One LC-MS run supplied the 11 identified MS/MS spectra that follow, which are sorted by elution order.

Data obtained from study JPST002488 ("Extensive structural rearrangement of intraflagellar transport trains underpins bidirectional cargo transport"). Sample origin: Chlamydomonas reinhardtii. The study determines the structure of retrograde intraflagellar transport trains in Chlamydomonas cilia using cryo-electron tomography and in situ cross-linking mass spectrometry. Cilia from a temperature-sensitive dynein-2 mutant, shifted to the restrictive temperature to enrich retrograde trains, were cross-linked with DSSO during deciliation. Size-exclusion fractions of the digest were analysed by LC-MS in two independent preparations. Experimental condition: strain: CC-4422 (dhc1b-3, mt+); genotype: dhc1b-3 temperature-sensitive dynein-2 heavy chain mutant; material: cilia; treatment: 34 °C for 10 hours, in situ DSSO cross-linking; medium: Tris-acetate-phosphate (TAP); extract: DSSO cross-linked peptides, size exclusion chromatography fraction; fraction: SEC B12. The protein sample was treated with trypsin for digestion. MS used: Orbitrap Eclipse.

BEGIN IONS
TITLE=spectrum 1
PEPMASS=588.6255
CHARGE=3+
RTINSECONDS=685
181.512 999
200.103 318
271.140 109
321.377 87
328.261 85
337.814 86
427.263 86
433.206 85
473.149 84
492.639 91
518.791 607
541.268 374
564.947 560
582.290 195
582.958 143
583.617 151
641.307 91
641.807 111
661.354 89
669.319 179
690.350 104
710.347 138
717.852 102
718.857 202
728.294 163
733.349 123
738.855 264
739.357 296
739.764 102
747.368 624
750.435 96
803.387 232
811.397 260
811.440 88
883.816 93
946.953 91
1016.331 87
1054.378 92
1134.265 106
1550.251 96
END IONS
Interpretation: AAGAGGGGGGDRPGSRPGGPR
Confidence: 90%
Alternative assignments: n/a
Modified residues: none
Precursor error: -1.4 ppm
Residues whose order the peaks leave open: G7-D11, R12-R16, P17-R21
What each peak is: y10^2+ (518.791), y15^2+ (690.350), y16^2+ (718.857), y17^2+ (747.368), y19^2+ (811.397), y19^3+ (541.268), y20^3+ (564.947), b3 (200.103), b4 (271.140), b11 (728.294), b16^2+ (641.307), y16-NH3^2+ (710.347), y17-NH3^2+ (738.855), b16^2+ iso1 (641.807), y17-NH3^2+ iso1 (739.357)

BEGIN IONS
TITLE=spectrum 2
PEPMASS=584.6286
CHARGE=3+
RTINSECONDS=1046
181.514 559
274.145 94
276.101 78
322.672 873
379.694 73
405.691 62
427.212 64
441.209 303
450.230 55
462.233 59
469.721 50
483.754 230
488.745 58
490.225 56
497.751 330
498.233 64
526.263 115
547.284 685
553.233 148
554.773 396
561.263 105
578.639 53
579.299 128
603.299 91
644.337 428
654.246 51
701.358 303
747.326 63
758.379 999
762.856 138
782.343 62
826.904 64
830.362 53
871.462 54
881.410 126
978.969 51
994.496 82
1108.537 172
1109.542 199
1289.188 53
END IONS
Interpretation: VKQSHDDALGGPPTSSR
Confidence: 99%
Alternative assignments: n/a
Modified residues: none
Precursor error: +2.4 ppm
Residues whose order the peaks leave open: Q3-D7, T14-R17
What each peak is: y4 (450.230), y5 (547.284), y5^2+ (274.145), y6 (644.337), y6^2+ (322.672), y7 (701.358), y8 (758.379), y8^2+ (379.694), y9 (871.462), y15^2+ (762.856), y16^2+ (826.904), b7^2+ (405.691), b8 (881.410), b8^2+ (441.209), b9 (994.496), b9^2+ (497.751), b10^2+ (526.263), b11 (1108.537), b11^2+ (554.773), b12^2+ (603.299), b9-H2O^2+ (488.745), b11 iso1 (1109.542)

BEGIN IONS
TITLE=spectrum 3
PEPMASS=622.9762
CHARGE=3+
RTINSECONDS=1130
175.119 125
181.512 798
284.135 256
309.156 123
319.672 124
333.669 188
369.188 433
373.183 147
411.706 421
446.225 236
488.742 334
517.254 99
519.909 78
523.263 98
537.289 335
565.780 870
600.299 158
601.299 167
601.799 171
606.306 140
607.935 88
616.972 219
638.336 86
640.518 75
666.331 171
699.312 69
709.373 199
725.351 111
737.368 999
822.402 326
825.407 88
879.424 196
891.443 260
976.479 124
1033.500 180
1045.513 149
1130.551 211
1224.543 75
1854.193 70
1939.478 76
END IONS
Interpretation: RTDHGVAPGPGPGMPQHR
Confidence: 99%
Alternative assignments: n/a
Modified residues: none
Precursor error: +0.0 ppm
Residues whose order the peaks leave open: R1-D3, H4-G5, P15-H17
What each peak is: y1 (175.119), y4 (537.289), y6 (725.351), y7 (822.402), y7^2+ (411.706), y8 (879.424), y9 (976.479), y9^2+ (488.742), y10 (1033.500), y10^2+ (517.254), y11 (1130.551), y11^2+ (565.780), y12^2+ (601.299), b3 (373.183), b5^2+ (284.135), b6 (666.331), b6^2+ (333.669), b7 (737.368), b7^2+ (369.188), b9 (891.443), b9^2+ (446.225), b11 (1045.513), b11^2+ (523.263), b13^2+ (600.299), a6 (638.336), a7 (709.373), precursor-H2O^3+ (616.972), int. PGPG (309.156), y12^2+ iso1 (601.799)

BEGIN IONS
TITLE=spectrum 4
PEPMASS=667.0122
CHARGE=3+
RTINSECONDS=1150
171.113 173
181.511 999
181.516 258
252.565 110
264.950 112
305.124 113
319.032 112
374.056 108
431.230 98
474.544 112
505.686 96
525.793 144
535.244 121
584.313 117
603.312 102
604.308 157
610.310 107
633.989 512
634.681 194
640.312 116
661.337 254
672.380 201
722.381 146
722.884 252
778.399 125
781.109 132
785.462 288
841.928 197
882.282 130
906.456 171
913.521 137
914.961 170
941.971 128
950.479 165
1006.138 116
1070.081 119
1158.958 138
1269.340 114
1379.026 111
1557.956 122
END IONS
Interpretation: VAEQQHQQHQLQQLQR
Confidence: 90%
Alternative assignments: n/a
Modified residues: none
Precursor error: +0.2 ppm
Residues whose order the peaks leave open: E3-Q5, H6-Q8, Q12-R16
What each peak is: y5 (672.380), y6 (785.462), y7 (913.521), y8^2+ (525.793), y11^2+ (722.381), y14^2+ (914.961), y14^3+ (610.310), y15^2+ (950.479), y15^3+ (633.989), b2 (171.113), y13-NH3^2+ (841.928), y14-NH3^2+ (906.456), y15-NH3^2+ (941.971), b9-NH3^2+ (535.244), precursor-NH3^3+ (661.337), y11^2+ iso1 (722.884)

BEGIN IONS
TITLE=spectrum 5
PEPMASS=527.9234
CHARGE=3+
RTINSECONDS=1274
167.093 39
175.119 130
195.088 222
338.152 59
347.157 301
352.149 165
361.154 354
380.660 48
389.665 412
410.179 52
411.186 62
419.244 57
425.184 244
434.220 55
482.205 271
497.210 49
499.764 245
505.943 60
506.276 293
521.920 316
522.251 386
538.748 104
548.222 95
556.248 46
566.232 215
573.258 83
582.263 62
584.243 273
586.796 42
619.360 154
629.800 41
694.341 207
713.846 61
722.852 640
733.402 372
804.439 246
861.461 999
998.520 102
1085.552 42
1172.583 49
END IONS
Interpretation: HGSQSSHGANLSLMR
Confidence: 99%
Alternative assignments: n/a
Modified residues: none
Precursor error: +0.4 ppm
Residues whose order the peaks leave open: L13-M14
What each peak is: y1 (175.119), y3 (419.244), y4 (506.276), y5 (619.360), y6 (733.402), y7 (804.439), y8 (861.461), y9 (998.520), y9^2+ (499.764), y10 (1085.552), y11 (1172.583), y11^2+ (586.796), y12^3+ (434.220), y13^2+ (694.341), y14^2+ (722.852), b2 (195.088), b4 (410.179), b5 (497.210), b6 (584.243), b7^2+ (361.154), b8^2+ (389.665), b9^2+ (425.184), b10^2+ (482.205), b11^2+ (538.748), b12^2+ (582.263), y14-H2O^2+ (713.846), b6-H2O (566.232), b7-H2O^2+ (352.149), b8-H2O^2+ (380.660), b12-H2O^2+ (573.258), b13-H2O^2+ (629.800), a2 (167.093), a6 (556.248), precursor-H2O^3+ (521.920), precursor-NH3^3+ (522.251)

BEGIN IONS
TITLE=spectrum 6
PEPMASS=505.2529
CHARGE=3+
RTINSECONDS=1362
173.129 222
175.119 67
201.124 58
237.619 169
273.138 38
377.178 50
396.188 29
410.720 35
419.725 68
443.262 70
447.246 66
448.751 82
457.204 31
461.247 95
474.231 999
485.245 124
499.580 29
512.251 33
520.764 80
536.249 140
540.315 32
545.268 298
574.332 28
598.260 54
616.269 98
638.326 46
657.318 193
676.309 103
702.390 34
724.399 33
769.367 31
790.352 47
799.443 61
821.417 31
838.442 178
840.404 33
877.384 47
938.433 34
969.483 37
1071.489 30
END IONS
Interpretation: SIKNPPSNMAPSDR
Confidence: 99%
Alternative assignments: n/a
Modified residues: none
Precursor error: +0.9 ppm
Residues whose order the peaks leave open: S1-I2, K3-N4, S12-D13
What each peak is: y1 (175.119), y3 (377.178), y4 (474.231), y4^2+ (237.619), y5 (545.268), y5^2+ (273.138), y6 (676.309), y7 (790.352), y8 (877.384), y10 (1071.489), y10^2+ (536.249), y12^2+ (657.318), b2 (201.124), b4 (443.262), b5 (540.315), b7 (724.399), b8 (838.442), b8^2+ (419.725), b9 (969.483), b9^2+ (485.245), b10^2+ (520.764), y4-NH3 (457.204), b8-NH3 (821.417), b8-H2O^2+ (410.720), b10-NH3^2+ (512.251), a2 (173.129), precursor-NH3^3+ (499.580), int. NPPS (396.188)

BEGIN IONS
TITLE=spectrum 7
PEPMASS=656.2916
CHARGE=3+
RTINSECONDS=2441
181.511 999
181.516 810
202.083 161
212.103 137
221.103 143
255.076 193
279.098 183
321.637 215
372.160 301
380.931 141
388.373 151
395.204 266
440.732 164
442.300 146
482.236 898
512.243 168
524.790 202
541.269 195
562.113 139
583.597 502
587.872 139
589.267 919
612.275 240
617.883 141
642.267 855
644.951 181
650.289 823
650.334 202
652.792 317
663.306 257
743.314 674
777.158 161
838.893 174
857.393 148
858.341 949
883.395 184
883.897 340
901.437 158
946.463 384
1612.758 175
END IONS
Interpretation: GGSPNLKEYYDTC(cam)SYGR
Confidence: 90%
Alternative assignments: n/a
Modified residues: carbamidomethylation on C13
Precursor error: +0.1 ppm
Residues whose order the peaks leave open: G1-S3, P4-Y9, Y15-R17
What each peak is: y3 (395.204), y4 (482.236), y5 (642.267), y5^2+ (321.637), y6 (743.314), y6^2+ (372.160), y7 (858.341), y14^2+ (883.395), y14^3+ (589.267), b3 (202.083), b9 (946.463), b12^2+ (663.306), precursor-H2O^3+ (650.289), int. PN (212.103), int. YD (279.098), y14^2+ iso1 (883.897)

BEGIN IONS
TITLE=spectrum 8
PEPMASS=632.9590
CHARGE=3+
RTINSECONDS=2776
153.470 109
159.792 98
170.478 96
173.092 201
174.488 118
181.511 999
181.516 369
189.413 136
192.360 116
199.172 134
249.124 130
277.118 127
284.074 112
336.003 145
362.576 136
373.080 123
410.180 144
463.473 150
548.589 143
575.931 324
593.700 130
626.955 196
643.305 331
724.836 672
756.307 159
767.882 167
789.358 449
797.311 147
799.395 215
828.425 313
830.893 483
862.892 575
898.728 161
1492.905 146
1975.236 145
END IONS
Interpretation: TAFEYASM(ox)LM(ox)RPEYR
Confidence: 90%
Alternative assignments: n/a
Modified residues: oxidation on M8 and oxidation on M10
Precursor error: +0.3 ppm
Residues whose order the peaks leave open: T1-A2, A6-R15
What each peak is: y10^2+ (643.305), y11^2+ (724.836), y12^2+ (789.358), y13^2+ (862.892), b2 (173.092), y13-CH4SO^2+ (830.893), precursor-H2O^3+ (626.955)

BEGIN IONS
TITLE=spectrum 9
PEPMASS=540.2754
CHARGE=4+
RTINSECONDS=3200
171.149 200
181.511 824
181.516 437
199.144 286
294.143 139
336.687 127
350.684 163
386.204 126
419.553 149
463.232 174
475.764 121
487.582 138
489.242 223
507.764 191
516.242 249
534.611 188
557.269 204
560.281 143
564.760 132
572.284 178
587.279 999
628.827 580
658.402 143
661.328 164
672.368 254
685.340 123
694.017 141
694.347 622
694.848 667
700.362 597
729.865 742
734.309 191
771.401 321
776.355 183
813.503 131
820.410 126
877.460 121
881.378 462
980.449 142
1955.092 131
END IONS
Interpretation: TREEALAMIEHFHSM(ox)LVK
Confidence: 90%
Alternative assignments: n/a
Modified residues: oxidation on M15
Precursor error: +0.7 ppm
Residues whose order the peaks leave open: T1-E4, F12-K18
What each peak is: y7 (877.460), y8^2+ (507.764), y9^2+ (572.284), y10^2+ (628.827), y10^3+ (419.553), y11^2+ (694.347), y11^3+ (463.232), y12^2+ (729.865), b4 (516.242), b5 (587.279), b5^2+ (294.143), b6 (700.362), b6^2+ (350.684), b7 (771.401), b7^2+ (386.204), y8-CH4SO^2+ (475.764), y11-H2O^2+ (685.340), a6 (672.368), y11^2+ iso1 (694.848)

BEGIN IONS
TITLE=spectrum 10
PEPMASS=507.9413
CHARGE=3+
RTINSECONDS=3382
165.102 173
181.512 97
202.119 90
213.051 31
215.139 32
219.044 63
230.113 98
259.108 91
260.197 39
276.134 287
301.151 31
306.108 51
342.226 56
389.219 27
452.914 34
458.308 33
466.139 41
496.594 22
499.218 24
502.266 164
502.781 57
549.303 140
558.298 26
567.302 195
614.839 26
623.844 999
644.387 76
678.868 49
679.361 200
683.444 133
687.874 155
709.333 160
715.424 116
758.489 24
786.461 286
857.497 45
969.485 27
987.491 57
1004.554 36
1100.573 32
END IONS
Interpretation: FQLEMDRLGATLK
Confidence: 99%
Alternative assignments: n/a
Modified residues: none
Precursor error: -0.0 ppm
Residues whose order the peaks leave open: M5-D6, R7-T11, L12-K13
What each peak is: y2 (260.197), y7 (758.489), y9 (1004.554), y9^2+ (502.781), y10^2+ (567.302), y11^2+ (623.844), y12^2+ (687.874), b2 (276.134), b3 (389.219), y10-H2O^2+ (558.298), y11-H2O^2+ (614.839), y12-H2O^2+ (678.868), b2-NH3 (259.108), precursor-NH3^3+ (502.266), int. TL (215.139), int. GAT (230.113)

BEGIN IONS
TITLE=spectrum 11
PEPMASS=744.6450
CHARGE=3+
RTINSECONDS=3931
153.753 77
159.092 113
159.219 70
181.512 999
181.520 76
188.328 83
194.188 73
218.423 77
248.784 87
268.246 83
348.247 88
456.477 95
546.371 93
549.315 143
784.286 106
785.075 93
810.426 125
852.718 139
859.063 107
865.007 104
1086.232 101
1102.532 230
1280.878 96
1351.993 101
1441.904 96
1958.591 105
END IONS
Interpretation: SHNEDSNWC(cam)YENFLNFR
Confidence: 90%
Alternative assignments: n/a
Modified residues: carbamidomethylation on C9
Precursor error: +0.2 ppm
Residues whose order the peaks leave open: S1-N7, W8-C9, Y10-E11, N12-F13, L14-R17
What each peak is: y4 (549.315), y6 (810.426), y8 (1102.532), b7 (784.286), imm. W (159.092)